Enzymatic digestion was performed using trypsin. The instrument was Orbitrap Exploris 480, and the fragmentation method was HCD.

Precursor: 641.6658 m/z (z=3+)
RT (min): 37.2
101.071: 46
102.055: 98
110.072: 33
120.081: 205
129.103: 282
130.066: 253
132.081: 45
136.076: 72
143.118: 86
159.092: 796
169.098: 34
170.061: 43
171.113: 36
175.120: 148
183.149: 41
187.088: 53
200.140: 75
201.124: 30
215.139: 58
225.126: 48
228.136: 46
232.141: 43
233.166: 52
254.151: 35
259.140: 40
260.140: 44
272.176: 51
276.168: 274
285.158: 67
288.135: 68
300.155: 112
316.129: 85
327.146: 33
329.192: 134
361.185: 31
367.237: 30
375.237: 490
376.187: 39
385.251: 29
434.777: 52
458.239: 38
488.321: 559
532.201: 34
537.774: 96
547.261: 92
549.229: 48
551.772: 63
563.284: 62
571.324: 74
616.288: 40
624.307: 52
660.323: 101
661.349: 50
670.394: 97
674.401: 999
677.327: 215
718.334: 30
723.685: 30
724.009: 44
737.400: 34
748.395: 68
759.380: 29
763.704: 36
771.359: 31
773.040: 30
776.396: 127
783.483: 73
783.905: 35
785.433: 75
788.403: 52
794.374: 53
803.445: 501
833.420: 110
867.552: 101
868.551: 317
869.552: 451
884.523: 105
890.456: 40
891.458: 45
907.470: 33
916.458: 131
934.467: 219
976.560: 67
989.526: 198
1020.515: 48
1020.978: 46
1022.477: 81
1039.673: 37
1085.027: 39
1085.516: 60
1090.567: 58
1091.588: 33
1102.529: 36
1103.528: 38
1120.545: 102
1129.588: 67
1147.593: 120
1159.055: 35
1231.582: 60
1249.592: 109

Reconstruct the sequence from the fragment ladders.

Since the precursor at m/z 641.6658 has charge 3+, its neutral mass is 1921.976 Da.

y series from the C-terminal end, starting value H2O + H+ (19.018):
y1 175.120: +156.102 = R
y2 276.168: +101.048 = T
y3 375.237: +99.069 = V
y4 488.321: +113.084 = L/I
y5 674.401: +186.080 = W
y6 803.445: +129.044 = E
y7 989.526: +186.081 = W
y8 1090.567: +101.041 = T
y9 1147.593: +57.026 = G
Last y ion to MH+: 775.39 = a stretch of undetermined residues

The b ladder begins at 1.007 (a proton) and is read from the N-terminus:
b 563.284: +562.277 = a stretch of undetermined residues
b 677.327: +114.043 = N
b 776.396: +99.069 = V
b 833.420: +57.024 = G
b 934.467: +101.047 = T
b 1120.545: +186.078 = W
b 1249.592: +129.047 = E

From these steps alone: <gap 562.277>NVGTWEWLVTR. Read L as L or I.

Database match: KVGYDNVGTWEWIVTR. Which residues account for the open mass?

The gap of 562.277 is KVGYD, calculated 562.275.
The peptide's calculated mass is 1921.969 Da.

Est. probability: 99%
Peak assignments: immonium E at 102.055; immonium Y at 136.076; immonium W at 159.092; y1 at 175.120; internal VT at 201.124; y2-NH3 at 259.140; internal TW-CO at 260.140; y2 at 276.168; internal TW at 288.135; internal WE at 316.129; y5-NH3 2+ at 329.192; y3 at 375.237; y4 at 488.321; b10-H2O 2+ at 551.772; b5 at 563.284; b11-H2O 2+ at 616.288; y5 at 674.401; b6 at 677.327; b12 2+ at 718.334; b7 at 776.396; y6-H2O at 785.433; y6 at 803.445; b8 at 833.420; b9-H2O at 916.458; b9 at 934.467; y7 at 989.526; y8 at 1090.567; b10-H2O at 1102.529; b10-NH3 at 1103.528; b10 at 1120.545; y9-H2O at 1129.588; y9 at 1147.593; b11-H2O at 1231.582; b11 at 1249.592